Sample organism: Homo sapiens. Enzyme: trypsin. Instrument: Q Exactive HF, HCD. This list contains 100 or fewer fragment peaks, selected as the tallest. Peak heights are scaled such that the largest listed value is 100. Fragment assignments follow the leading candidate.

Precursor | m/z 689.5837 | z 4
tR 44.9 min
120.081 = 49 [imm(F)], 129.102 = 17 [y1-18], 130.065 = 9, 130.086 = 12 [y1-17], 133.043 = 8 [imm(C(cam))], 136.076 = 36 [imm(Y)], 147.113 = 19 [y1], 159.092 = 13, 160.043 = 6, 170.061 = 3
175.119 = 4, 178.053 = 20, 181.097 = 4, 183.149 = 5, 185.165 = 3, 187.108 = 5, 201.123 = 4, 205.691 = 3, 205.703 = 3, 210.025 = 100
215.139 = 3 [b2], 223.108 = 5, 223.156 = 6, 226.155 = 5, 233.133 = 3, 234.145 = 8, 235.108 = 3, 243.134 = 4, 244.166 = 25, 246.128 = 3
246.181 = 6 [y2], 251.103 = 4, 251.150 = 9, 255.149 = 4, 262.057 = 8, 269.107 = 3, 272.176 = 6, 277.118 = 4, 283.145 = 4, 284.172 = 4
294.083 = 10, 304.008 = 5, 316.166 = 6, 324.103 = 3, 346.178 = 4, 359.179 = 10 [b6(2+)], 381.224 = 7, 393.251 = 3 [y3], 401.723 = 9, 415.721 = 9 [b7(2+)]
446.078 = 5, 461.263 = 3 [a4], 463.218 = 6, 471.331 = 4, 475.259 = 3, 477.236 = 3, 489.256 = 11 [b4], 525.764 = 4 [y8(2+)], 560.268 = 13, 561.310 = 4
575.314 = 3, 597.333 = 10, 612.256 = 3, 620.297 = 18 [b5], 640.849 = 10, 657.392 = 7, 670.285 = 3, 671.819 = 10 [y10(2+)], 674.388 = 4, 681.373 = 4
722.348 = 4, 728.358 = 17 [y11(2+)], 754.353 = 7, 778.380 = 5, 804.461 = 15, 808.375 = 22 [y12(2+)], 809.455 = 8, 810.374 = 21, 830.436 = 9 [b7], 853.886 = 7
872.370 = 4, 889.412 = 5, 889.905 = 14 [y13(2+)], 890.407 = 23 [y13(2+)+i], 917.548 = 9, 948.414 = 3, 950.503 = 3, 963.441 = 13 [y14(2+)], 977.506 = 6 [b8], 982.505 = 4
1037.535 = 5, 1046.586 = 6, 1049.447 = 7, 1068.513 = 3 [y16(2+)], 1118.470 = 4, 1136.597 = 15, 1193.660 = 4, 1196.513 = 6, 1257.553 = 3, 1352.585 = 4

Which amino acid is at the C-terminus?
That is lysine (K).

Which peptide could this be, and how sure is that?
LTHHMPLFYC[Carbamidomethyl]LYENREEEFVK, probability 99%

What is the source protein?
NACHT, LRR and PYD domains-containing protein 11 (NLRP11, P59045), residues 539 to 559.

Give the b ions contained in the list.
b2, b4, b5, b6, b7 and b8.